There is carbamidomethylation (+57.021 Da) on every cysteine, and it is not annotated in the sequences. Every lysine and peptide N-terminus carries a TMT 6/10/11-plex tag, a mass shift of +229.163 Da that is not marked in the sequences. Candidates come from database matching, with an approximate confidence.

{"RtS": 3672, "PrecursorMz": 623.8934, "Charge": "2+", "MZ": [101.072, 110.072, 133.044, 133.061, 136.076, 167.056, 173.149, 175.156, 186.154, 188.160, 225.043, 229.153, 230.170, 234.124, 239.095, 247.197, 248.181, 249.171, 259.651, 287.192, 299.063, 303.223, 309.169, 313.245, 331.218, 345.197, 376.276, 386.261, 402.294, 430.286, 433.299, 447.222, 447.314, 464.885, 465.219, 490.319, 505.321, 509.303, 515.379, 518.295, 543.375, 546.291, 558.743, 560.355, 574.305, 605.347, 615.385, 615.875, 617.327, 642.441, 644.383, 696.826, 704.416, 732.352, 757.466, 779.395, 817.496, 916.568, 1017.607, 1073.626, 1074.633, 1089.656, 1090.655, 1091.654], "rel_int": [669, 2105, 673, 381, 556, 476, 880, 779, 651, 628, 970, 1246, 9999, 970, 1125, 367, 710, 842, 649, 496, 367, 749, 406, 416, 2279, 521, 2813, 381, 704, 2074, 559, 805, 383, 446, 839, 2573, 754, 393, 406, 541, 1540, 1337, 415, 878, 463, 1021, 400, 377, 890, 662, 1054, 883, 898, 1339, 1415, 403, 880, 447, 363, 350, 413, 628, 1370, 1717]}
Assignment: TVLVDNK (firm)
Mods: only the fixed ones | Calculated mass: 1245.7698 Da | Source protein: Joining chain of multimeric IgA and IgM (AK6, A0ABI7X8W1) | Measured neutral mass: 1245.772 Da | Residues the ladder does not order: none
Explained peaks: tag ion at 230.170; a1 at 303.223; b1 at 331.218; y1 at 376.276; a2 at 402.294; b2 at 430.286; y2 at 490.319; a3 at 515.379; b3 at 543.375; y3 at 605.347; p-NH3++ at 615.385; b4 at 642.441; y4 at 704.416; b5 at 757.466; y5 at 817.496; y6 at 916.568

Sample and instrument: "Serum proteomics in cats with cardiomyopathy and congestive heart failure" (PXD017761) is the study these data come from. organism=Felis catus. Experimental condition: material: serum. Proteins were proteolysed with trypsin. Measured on Q Exactive.